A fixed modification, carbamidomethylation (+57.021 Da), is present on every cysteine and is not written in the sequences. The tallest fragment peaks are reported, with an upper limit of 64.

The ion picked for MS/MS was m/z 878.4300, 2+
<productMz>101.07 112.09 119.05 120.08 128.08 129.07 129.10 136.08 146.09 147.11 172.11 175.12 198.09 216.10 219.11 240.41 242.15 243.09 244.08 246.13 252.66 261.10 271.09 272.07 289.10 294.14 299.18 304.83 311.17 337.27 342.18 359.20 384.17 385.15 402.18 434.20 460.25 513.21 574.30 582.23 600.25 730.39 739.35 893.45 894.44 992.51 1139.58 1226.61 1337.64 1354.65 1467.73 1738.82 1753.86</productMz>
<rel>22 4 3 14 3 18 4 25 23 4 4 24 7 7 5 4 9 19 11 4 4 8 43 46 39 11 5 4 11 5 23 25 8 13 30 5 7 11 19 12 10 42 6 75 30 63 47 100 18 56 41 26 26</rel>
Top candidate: QCLQSFVYGVNTPSR
Est. probability: 99%
Modified residues: only the fixed ones
Calculated monoisotopic mass: 1754.8410 Da
Mass error: +2.5 ppm
Matched intensity: 77%
Protein match: Anaerobic ribonucleoside triphosphate reductase (nrdD, S6A8W9)
Measured neutral mass: 1754.845 Da
Stretches of unproven order: Q1-C2, G9-V10, P13-S14
Fragment assignments:
y1 +R: 175.12
y3 +PS: 359.20
y4 +T: 460.25
y5 +N: 574.30
y7 +GV: 730.39
y8 +Y: 893.45
y9 +V: 992.51
y10 +F: 1139.58
y11 +S: 1226.61
y12 +Q: 1354.65
y13 +L: 1467.73
b2 +QC: 289.10
b3 +L: 402.18
y3-NH3: 342.18
y12-NH3: 1337.64
b2-H2O: 271.09
b2-NH3: 272.07
b3-H2O: 384.17
b3-NH3: 385.15
b4-NH3: 513.21
b5-NH3: 600.25
a1: 101.07
a2: 261.10
internal QS-H2O: 198.09
internal QS: 216.10
internal LQ: 242.15
imm. R-NH3: 112.09
imm. F: 120.08
imm. Y: 136.08

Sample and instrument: Experimental condition: organism: Treponema pedis; material: cell pellet. enzyme=trypsin. Which instrument? Q Exactive.